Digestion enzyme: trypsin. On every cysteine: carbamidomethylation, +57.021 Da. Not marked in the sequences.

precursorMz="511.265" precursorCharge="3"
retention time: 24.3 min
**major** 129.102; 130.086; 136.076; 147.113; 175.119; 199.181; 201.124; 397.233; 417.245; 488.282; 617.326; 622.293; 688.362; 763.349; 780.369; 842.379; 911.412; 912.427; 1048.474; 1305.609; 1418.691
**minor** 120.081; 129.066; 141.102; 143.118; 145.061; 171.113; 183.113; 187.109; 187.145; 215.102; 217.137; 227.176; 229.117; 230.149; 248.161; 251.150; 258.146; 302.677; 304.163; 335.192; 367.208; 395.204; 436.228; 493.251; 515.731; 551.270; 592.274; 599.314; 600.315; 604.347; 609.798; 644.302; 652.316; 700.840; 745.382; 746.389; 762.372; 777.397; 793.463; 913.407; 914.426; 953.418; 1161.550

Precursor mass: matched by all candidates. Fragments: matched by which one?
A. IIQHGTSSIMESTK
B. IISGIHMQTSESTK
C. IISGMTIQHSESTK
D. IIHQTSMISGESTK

B, which is IISGIHMQTSESTK. Ion matches (b and y): 6 for A, 13 for B, 9 for C and 6 for D.

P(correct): 99%
Annotation:
129.102 → y1-H2O
130.086 → y1-NH3
143.118 → int(GI-CO)
145.061 → int(SG)
147.113 → y1
171.113 → int(GI)
183.113 → int(IS-H2O)
199.181 → a2
201.124 → int(IS)
227.176 → b2
230.149 → y2-H2O
248.161 → y2
251.150 → int(IH)
258.146 → int(ISG)
335.192 → y3
395.204 → int(SGIH)
515.731 → y9-H2O^2
551.270 → y5
609.798 → y11^2
644.302 → y12-H2O^2
652.316 → y6
700.840 → y13-H2O^2
762.372 → y7-H2O
763.349 → y7-NH3
780.369 → y7
911.412 → y8
1048.474 → y9
1161.550 → y10
1305.609 → y12
1418.691 → y13